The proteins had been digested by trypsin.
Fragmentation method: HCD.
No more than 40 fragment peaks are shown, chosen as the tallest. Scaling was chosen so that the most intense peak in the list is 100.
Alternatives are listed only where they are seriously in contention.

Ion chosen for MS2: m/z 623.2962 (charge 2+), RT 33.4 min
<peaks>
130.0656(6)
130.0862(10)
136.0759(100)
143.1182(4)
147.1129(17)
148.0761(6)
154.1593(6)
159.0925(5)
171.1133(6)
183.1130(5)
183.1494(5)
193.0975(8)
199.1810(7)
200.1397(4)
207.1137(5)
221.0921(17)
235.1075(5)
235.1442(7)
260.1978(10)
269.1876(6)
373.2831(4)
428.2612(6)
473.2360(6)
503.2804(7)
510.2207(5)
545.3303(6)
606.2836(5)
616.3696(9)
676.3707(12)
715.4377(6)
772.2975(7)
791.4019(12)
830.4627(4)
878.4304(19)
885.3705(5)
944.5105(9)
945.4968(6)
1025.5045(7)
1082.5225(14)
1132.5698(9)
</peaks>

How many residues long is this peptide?
11 amino acid residues.

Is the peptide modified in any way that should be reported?
None.

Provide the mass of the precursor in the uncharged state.
1244.578 Da, where the mass equals 2 times (m/z − 1.00728).

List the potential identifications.
1. YGFSDMGDIIK: 99%

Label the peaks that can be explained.
y1 (147.11) | y2 (260.20) | y3 (373.28) | y5 (545.33) | y6 (676.37) | y7 (791.40) | y8 (878.43) | y9 (1025.50) | y10 (1082.52) | b2 (221.09) | y1-NH3 (130.09) | a2 (193.10) | int FS-CO (207.11) | int FS (235.11) | immonium Y (136.08)

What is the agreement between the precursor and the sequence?
The mass error is +2.5 ppm, as the calculated m/z is 623.2946.

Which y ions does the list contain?
y1, y2, y3, y5, y6, y7, y8, y9 and y10.